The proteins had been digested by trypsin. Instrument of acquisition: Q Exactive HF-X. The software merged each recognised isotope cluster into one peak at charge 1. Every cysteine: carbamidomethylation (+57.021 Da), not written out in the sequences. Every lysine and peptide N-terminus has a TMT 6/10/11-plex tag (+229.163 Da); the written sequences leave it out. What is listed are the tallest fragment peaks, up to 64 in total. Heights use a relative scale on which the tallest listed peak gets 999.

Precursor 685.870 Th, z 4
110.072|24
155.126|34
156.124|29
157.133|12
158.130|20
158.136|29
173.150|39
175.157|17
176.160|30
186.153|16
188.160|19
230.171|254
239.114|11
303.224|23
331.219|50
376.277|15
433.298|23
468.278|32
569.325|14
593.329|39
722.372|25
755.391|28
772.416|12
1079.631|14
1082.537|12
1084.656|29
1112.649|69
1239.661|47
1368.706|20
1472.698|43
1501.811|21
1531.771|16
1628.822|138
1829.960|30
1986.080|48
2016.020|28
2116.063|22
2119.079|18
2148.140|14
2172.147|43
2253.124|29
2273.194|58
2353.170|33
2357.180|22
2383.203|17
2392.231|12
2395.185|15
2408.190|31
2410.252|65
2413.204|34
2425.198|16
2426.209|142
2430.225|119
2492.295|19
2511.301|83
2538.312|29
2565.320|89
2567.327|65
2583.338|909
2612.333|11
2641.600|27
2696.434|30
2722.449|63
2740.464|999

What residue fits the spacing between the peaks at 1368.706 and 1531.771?
The residue matching the gap of 163.065 is tyrosine (Y), residue mass 163.063.

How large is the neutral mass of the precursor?
It is 2739.451 Da, since (m/z − 1.00728) × 4 gives that value.

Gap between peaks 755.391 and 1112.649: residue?
The residue matching the gap of 357.258 is lysine (K) with a TMT 6/10/11-plex tag, residue mass 357.258.

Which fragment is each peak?
- 376.277: y1 +K
- 433.298: y2 +G
- 593.329: y3 +C
- 722.372: y4 +E
- 1079.631: y5 +K
- 1239.661: y6 +C
- 1368.706: y7 +E
- 1531.771: y8 +Y
- 1628.822: y9 +P
- 1986.080: y10 +K
- 2172.147: y12 +GE
- 2273.194: y13 +T
- 2410.252: y14 +H
- 331.219: b1 +T
- 468.278: b2 +H
- 569.325: b3 +T
- 755.391: b5 +GE
- 1112.649: b6 +K
- 1501.811: b9 +PYE
- 2148.140: b12 +CKE
- 2392.231: y14-H2O
- 303.224: a1
- 1084.656: a6
- 2740.464: p
- 110.072: Imm-H
- 230.171: cleaved tag

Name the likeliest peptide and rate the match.
THTGEKPYECKECGK 99%

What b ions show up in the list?
b1, b2, b3, b5, b6, b9 and b12.

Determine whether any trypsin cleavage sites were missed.
1 in total, after K11.

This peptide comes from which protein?
Zinc finger protein 121 (ZNF121, P58317), residues 165 to 179; the same sequence is also encoded elsewhere (other genes: 28).